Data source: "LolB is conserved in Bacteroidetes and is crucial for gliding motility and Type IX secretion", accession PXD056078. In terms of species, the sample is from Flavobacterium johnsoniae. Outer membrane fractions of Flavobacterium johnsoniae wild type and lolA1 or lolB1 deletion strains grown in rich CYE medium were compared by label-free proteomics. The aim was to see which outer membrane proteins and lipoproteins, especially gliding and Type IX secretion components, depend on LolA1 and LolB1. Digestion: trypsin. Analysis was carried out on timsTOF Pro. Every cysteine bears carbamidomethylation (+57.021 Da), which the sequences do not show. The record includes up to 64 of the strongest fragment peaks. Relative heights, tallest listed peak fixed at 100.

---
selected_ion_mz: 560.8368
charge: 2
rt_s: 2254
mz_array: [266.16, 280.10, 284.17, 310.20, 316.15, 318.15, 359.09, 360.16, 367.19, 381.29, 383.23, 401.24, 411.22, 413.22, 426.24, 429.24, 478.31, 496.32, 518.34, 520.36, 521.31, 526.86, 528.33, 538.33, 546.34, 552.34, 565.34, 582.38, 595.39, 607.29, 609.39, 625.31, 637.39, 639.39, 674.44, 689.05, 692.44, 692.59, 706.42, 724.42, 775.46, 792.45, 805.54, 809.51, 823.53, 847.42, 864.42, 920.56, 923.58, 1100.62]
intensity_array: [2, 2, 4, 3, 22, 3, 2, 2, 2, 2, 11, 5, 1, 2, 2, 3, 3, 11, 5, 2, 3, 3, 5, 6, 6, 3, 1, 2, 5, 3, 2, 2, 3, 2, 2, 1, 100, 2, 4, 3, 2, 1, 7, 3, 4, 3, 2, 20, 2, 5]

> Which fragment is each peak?
284.17: y2 +HK
383.23: y3 +V
496.32: y4 +L
595.39: y5 +V
692.44: y6 +P
805.54: y7 +I
920.56: y8 +D
316.15: b3 +SID
429.24: b4 +I
266.16: y2-H2O
478.31: y4-H2O
411.22: b4-H2O
401.24: a4
546.34: PVLVH internal

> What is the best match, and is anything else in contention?
SIDIPVLVHK
ID confidence: 99%
Competing matches: none